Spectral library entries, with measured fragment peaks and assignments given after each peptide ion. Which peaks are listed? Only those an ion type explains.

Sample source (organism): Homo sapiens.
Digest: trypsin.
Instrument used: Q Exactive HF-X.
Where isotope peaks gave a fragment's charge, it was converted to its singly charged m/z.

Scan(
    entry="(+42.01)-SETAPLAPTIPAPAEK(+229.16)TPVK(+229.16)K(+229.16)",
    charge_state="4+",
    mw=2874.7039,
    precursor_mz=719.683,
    peak_mz=[102.055,141.102,169.097,171.113,181.097,183.149,199.108,211.144,230.170,241.082,252.134,259.093,270.145,282.182,294.182,312.192,342.130,360.140,376.276,413.167,431.177,733.535,929.655,1387.961,1685.094,1756.132,1853.184,1966.267,2164.368],
    abundance=[26,16,32,19,87,104,68,118,141,48,26,18,38,101,45,22,273,42,56,112,22,14,36,27,389,76,1000,70,47],
    label=["a1","int(AP-CO)","int(AP)","int(PT-CO)","int(PT-H2O)","int(PL-CO)","int(PT)","int(PL)","cleaved tag","b2-H2O","int(TAP-H2O)","b2","int(TAP)","int(APL)","int(PTI-H2O)","int(PTI)","b3-H2O","b3","y1","b4-H2O","b4","y2","y4","y6","y9","y10","y11","y12","y14"]
)
Assignment confidence: 99%

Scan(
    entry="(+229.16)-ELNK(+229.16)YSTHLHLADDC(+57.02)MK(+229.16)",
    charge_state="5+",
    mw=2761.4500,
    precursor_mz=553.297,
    peak_mz=[104.053,110.071,133.043,136.076,230.170,376.276,507.316,943.598,1294.741,1403.805,1431.800,1516.890,1544.885,1653.949,1681.943,1795.029,1866.066,1981.092,2096.118],
    abundance=[132,469,136,60,409,1000,363,102,194,225,694,78,525,419,429,140,105,228,385],
    label=["imm M","imm H","imm C(cam)","imm Y","cleaved tag","y1","y2","b4","b7","a8","b8","a9","b9","a10","b10","b11","b12","b13","b14"]
)
Assignment confidence: 99%